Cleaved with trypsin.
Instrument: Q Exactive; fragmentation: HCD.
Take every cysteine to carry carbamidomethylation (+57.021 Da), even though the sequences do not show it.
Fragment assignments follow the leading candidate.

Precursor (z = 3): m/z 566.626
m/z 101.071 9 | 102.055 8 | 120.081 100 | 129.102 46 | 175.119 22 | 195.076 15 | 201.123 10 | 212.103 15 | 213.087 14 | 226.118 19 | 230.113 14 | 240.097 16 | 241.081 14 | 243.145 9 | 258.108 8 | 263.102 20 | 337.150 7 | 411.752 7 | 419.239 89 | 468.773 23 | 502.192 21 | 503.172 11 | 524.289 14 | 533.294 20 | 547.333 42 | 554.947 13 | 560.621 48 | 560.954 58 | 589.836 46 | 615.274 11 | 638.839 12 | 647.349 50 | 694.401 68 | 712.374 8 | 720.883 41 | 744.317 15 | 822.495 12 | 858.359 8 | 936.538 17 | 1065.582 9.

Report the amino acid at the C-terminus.
Arginine [R].

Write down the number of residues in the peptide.
13 residues in total.

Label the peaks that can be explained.
y1 (175.119), y3 (419.239), y4 (547.333), y5 (694.401), y6 (822.495), y6(2+) (411.752), y7 (936.538), y7(2+) (468.773), y8 (1065.582), y8(2+) (533.294), y9(2+) (589.836), y10(2+) (647.349), y11(2+) (720.883), b2 (258.108), y8-H2O(2+) (524.289), y10-NH3(2+) (638.839), y11-NH3(2+) (712.374), b2-H2O (240.097), b2-NH3 (241.081), b4-H2O (502.192), b4-NH3 (503.172), b5-H2O (615.274), b6-H2O (744.317), b7-H2O (858.359), a1 (101.071), a2 (230.113), p-H2O(3+) (560.621), p-NH3(3+) (560.954), internal NK (243.145), internal FD (263.102), imm. E (102.055), imm. F (120.081)

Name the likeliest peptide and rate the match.
- QEFDLENKFKPFR (prob. 0.99)

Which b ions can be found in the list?
b2.

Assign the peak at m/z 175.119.
At m/z 175.119 the ion is y1, which denotes the last residue (R), charge 1+.